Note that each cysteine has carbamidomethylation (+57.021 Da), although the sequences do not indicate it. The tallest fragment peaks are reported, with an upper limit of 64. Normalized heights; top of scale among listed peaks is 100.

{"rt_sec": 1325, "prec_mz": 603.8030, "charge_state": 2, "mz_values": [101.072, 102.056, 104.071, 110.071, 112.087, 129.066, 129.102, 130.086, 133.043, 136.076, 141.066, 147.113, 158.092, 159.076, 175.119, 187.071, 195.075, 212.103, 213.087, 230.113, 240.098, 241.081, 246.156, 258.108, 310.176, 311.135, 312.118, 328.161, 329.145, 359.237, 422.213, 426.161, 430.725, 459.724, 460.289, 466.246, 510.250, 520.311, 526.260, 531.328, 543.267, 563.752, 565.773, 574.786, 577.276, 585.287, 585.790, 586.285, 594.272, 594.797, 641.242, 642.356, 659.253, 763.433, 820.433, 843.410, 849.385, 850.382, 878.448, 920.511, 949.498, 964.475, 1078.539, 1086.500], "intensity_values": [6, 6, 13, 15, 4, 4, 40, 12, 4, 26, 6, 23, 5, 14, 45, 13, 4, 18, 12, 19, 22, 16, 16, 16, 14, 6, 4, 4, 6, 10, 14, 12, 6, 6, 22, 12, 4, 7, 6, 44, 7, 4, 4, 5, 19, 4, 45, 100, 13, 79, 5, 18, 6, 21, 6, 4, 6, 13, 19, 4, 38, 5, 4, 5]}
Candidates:
1) QEAYAQNRAR, 0.99
Modified residues: none; Formula: C49H79N19O17; Monoisotopic mass: 1205.5901 Da; Explained intensity: 35%; Organism: Homo sapiens; Order taken from the database: Y4-R8
Ions assigned:
- 175.119: y1+
- 246.156: y2+
- 878.448: y7+
- 949.498: y8+
- 1078.539: y9+
- 258.108: b2+
- 329.145: b3+
- 158.092: y1-NH3+
- 240.098: b2-H2O+
- 241.081: b2-NH3+
- 311.135: b3-H2O+
- 312.118: b3-NH3+
- 101.072: a1+
- 230.113: a2+
- 594.797: p-H2O++
- 102.056: imm(E)
- 112.087: imm(R-NH3)
- 136.076: imm(Y)

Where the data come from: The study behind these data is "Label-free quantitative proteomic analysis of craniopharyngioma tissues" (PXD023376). Origin (species): Homo sapiens. Recorded for this sample: material: tumor tissue; clinical group: adamantinomatous craniopharyngioma. The protein sample was treated with trypsin for digestion. MS2 spectra: HCD, acquired on Q Exactive Plus.